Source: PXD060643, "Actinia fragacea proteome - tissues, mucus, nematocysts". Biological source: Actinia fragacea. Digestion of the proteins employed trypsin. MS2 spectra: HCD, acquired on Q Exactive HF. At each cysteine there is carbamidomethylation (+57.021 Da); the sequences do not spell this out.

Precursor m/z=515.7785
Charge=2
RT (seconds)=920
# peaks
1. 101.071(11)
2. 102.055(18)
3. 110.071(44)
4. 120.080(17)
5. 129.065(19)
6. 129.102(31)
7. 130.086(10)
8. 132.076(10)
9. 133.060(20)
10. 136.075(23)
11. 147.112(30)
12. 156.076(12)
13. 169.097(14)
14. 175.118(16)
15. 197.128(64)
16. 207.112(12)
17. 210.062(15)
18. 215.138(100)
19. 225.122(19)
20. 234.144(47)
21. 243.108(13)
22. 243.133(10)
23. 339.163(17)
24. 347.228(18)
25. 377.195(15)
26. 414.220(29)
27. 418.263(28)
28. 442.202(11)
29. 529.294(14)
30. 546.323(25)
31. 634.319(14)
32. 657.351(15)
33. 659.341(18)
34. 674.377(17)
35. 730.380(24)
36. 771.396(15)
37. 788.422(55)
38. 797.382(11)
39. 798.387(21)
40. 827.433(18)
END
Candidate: EINQQALSK
Certainty: secure, 99%
Modifications: none | Error: -2.9 ppm | Matched intensity: 55% | Bonds covered: 7 of 8 | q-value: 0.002 | From protein: MAGUK p55 subfamily member 6-like isoform X1 (LOC116295784, A0A6P8HW41) | Position in protein: 475-483 | Order not fixed by the main ion series: E1-I2
Ion assignments: 147.112 (y1), 234.144 (y2), 347.228 (y3), 418.263 (y4), 546.323 (y5), 674.377 (y6), 788.422 (y7), 243.133 (b2), 129.102 (y1-H2O), 130.086 (y1-NH3), 529.294 (y5-NH3), 657.351 (y6-NH3), 771.396 (y7-NH3), 225.122 (b2-H2O), 339.163 (b3-H2O), 102.055 (a1), 215.138 (a2), 243.108 (int. NQ), 442.202 (int. NQQA), 101.071 (immonium Q)